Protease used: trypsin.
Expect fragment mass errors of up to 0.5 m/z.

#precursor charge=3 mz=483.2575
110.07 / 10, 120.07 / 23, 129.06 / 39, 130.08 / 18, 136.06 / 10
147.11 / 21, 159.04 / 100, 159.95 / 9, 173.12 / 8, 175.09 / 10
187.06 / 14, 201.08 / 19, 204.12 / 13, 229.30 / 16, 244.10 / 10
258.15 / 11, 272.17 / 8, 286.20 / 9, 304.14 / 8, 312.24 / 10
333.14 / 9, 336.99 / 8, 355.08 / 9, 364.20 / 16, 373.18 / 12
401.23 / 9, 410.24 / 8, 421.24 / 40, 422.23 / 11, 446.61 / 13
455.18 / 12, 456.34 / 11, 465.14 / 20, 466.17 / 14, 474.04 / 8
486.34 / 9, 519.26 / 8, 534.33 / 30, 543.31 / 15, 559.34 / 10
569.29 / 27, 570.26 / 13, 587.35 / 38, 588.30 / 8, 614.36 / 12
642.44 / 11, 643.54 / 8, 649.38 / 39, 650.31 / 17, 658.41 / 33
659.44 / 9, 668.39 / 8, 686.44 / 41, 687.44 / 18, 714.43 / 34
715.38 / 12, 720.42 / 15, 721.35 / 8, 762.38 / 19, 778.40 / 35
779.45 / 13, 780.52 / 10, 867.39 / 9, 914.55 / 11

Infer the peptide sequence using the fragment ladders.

Since the precursor at m/z 483.2575 has charge 3+, its neutral mass is 1446.751 Da.

y ions: C-terminus first, starting mass water plus a proton (19.018):
y1 147.11: +128.09 = K/Q
y2 204.12: +57.01 = G
y3 364.20: +160.08 = C(+57.02)
y4 421.24: +57.04 = G
y5 534.33: +113.09 = L/I
y6 649.38: +115.05 = D
y7 762.38: +113.00 = L/I
Subtract the last y ion from the whole peptide (MH+): 685.38 = a stretch that the mass alone does not identify

b-ion ladder, read starting at the N-terminus, from a single proton (1.007):
b2 258.15: +257.14 = a gap, perhaps A + W, or C(+57.02) + P, or E + K/Q, or R + T
b3 373.18: +115.03 = D
b4 486.34: +113.16 = L/I
b5 587.35: +101.01 = T
b6 686.44: +99.09 = V
b8 914.55: +228.11 = a gap, perhaps D + L/I, or E + V, or M + P, or N + N

What the steps support is [257.14 Da]DLTVLDLGC[Carbamidomethyl]G(K/Q); they leave the rest open. Mass does not tell L from I, so L stands for either.

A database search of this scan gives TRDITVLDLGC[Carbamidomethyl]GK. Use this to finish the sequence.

257.14: TR, 257.149 by calculation
The whole peptide comes to 1446.750 Da, against 1446.751 measured.

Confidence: 0.99
Identified fragments: 129.06 = y1-H2O, 147.11 = y1, 187.06 = b3(2+) or y2-NH3, 204.12 = y2, 258.15 = b2, 364.20 = y3, 373.18 = b3, 421.24 = y4, 422.23 = y4 13C, 486.34 = b4, 534.33 = y5, 559.34 = a5, 587.35 = b5, 588.30 = b5 13C, 642.44 = b12-H2O(2+), 649.38 = y6, 650.31 = y6 13C, 668.39 = b6-H2O, 686.44 = b6, 687.44 = b6 13C, 762.38 = y7, 914.55 = b8